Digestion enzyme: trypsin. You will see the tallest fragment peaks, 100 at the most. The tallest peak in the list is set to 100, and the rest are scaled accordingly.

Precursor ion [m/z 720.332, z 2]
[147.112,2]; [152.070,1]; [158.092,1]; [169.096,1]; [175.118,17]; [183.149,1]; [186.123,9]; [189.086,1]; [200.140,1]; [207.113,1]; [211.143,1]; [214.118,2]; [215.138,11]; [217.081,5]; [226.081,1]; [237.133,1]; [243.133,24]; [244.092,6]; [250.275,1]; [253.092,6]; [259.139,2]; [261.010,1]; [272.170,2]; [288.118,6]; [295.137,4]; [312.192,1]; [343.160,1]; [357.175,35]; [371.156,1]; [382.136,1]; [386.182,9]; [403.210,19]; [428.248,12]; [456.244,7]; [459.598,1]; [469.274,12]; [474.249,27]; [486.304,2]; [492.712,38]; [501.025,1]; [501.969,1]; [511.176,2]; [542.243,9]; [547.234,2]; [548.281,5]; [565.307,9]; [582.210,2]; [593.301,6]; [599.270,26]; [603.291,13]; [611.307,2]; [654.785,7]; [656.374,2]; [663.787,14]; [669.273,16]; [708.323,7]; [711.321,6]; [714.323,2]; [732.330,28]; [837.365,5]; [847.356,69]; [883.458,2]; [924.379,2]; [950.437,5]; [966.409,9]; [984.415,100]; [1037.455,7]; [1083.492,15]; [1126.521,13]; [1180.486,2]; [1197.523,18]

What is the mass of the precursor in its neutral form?
It is 1438.649 Da, since (m/z − 1.00728) × 2 gives that value.

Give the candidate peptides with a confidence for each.
1. IENVHDEEAPMR, 99%

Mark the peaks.
158.092 = y1-NH3, 169.096 = internal AP, 175.118 = y1, 186.123 = internal NV-CO, 214.118 = internal NV, 215.138 = a2, 226.081 = internal EN-H2O, 237.133 = internal VH, 243.133 = b2, 244.092 = internal EN, 253.092 = internal HD, 343.160 = internal ENV, 357.175 = b3, 382.136 = internal HDE, 386.182 = y3-NH3, 403.210 = y3, 428.248 = a4, 456.244 = b4, 474.249 = y4, 492.712 = y8 2+, 511.176 = internal HDEE, 542.243 = y9 2+, 565.307 = a5, 593.301 = b5, 599.270 = y10 2+, 603.291 = y5, 654.785 = y11-H2O 2+, 663.787 = y11 2+, 708.323 = b6, 711.321 = parent-H2O 2+, 714.323 = y6-H2O, 732.330 = y6, 837.365 = b7, 847.356 = y7, 966.409 = b8, 984.415 = y8, 1037.455 = b9, 1083.492 = y9, 1180.486 = y10-NH3, 1197.523 = y10

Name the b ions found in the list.
b2, b3, b4, b5, b6, b7, b8 and b9.

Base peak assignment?
At m/z 984.415 the ion is y8, which denotes the last 8 residues (HDEEAPMR), charge 1+.

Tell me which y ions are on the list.
y1, y3, y4, y5, y6, y7, y8, y9, y10 and y11.

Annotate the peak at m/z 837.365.
m/z 837.365 is identified as b7, representing the first 7 residues (IENVHDE), charge 1+.